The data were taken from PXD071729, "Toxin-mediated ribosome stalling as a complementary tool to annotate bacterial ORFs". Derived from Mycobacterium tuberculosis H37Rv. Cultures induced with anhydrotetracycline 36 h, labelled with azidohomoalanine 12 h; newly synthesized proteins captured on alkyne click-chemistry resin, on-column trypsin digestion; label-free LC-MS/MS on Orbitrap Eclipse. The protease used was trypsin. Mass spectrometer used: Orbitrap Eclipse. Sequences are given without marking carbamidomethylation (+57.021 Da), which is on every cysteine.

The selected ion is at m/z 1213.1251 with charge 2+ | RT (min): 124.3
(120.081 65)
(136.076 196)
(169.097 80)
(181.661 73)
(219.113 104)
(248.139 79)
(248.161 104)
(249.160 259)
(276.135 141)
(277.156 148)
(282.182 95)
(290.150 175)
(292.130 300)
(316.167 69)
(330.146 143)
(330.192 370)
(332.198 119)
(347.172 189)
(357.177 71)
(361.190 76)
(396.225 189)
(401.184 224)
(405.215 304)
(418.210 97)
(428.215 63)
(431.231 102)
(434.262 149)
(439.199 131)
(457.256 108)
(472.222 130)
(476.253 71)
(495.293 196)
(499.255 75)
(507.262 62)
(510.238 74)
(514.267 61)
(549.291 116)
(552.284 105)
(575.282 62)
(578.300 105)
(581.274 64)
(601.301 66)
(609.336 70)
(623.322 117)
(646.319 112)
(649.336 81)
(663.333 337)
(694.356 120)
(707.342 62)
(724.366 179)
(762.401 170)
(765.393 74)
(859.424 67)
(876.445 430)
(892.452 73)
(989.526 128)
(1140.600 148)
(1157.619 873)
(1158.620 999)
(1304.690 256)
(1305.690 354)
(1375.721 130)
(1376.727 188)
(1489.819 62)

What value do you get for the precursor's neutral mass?
The m/z less the proton mass (1.00728), all multiplied by 2, is 2424.236 Da.

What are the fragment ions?
y2 248.161
y4 434.262
y5 549.291
y6 663.333
y7 762.401
y8 876.445
y9 989.526
y11 1157.619
y12 1304.690
y13 1375.721
b2 277.156
b3 405.215
b4 552.284
b5 623.322
b6 694.356
b7 765.393
y8-17 859.424
y11-17 1140.600
a2 249.160
int(PA) 169.097
int(FA) 219.113
int(QF-28) 248.139
int(QF) 276.135
int(PAI) 282.182
int(FAA) 290.150
int(YQ) 292.130
int(AFP) 316.167
int(LAF) 332.198
int(QFA) 347.172
int(AGDL) 357.177
int(FAAA) 361.190
int(PAIN) 396.225
int(QFAA) 418.210
int(YQF) 439.199
int(PAINV) 495.293
int(YQFA) 510.238
int(PAINVN) 609.336
Imm-F 120.081
Imm-Y 136.076
y11+i 1158.620
y12+i 1305.690
y13+i 1376.727

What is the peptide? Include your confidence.
1. LYQFAAAGDLAFPAINVNDSVTK, confident

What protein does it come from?
Adenosylhomocysteinase (ahcY, P9WGV3), residues 226 to 248.

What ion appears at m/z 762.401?
The m/z 762.401 peak is y7, meaning the last 7 residues (VNDSVTK), charge 1+.